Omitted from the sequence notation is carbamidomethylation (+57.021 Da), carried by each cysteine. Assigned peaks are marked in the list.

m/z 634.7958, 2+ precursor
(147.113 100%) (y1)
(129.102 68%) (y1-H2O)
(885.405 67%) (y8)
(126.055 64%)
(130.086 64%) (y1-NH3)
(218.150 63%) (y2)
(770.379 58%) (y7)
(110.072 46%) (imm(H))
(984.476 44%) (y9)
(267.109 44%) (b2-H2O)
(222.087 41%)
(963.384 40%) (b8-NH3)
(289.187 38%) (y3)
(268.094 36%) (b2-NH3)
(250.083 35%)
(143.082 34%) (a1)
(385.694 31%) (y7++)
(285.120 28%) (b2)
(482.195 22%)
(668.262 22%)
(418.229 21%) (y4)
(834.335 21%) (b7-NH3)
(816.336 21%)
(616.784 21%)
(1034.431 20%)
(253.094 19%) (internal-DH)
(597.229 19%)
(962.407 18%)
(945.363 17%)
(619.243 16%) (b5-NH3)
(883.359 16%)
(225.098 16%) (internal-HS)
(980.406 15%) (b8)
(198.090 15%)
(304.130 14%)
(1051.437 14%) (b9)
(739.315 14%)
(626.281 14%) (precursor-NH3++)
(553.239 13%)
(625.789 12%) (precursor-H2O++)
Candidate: (ac)-QNVDHSQEAAK (prob. 0.99)
Molecular formula: C51H81N17O21 | Theoretical neutral mass: 1267.5793 Da | Mass error: -1.8 ppm | Explained intensity: 71% | Organism: Homo sapiens | Residues the ladder does not order: Q1-N2, H5-Q7

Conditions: Source organism: Homo sapiens. The digesting enzyme was trypsin. Dissociation method: HCD.